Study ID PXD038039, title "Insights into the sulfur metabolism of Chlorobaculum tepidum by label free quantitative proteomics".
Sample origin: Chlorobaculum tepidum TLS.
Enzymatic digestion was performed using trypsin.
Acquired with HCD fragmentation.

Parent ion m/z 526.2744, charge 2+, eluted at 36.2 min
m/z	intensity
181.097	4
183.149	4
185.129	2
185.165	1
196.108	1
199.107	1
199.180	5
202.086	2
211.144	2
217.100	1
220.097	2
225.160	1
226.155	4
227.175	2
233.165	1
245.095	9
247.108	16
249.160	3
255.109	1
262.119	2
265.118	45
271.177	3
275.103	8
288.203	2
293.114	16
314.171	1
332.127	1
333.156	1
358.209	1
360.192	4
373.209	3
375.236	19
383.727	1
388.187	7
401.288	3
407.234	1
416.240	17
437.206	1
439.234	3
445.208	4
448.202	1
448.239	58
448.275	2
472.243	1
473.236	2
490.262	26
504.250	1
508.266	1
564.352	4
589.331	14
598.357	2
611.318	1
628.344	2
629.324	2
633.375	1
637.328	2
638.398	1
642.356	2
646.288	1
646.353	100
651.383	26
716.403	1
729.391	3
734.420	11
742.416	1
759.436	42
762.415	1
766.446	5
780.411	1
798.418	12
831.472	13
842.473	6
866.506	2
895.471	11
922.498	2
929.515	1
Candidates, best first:
1. EYIGVDSLR: 0.99
Elemental formula: C46H74N12O16 | Theoretical neutral mass: 1050.5346 Da | Error: -0.3 ppm | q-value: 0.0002 | Source protein: Amidophosphoribosyltransferase (purF, Q8KFL3) | Residues: 444-452 | Organism: Chlorobaculum tepidum
Peaks accounted for: {"288.203": "y2", "375.236": "y3", "490.262": "y4", "589.331": "y5", "646.353": "y6", "759.436": "y7", "922.498": "y8", "293.114": "b2", "271.177": "y2-NH3", "358.209": "y3-NH3", "473.236": "y4-NH3", "628.344": "y6-H2O", "629.324": "y6-NH3", "742.416": "y7-NH3", "275.103": "b2-H2O", "388.187": "b3-H2O", "445.208": "b4-H2O", "265.118": "a2"}
Further peaks fit a co-eluting peptide: IIFNASYPAPKPEK [z=3] - b2 227.175, y3 373.209, y5 598.357, y7 766.446, y8 929.515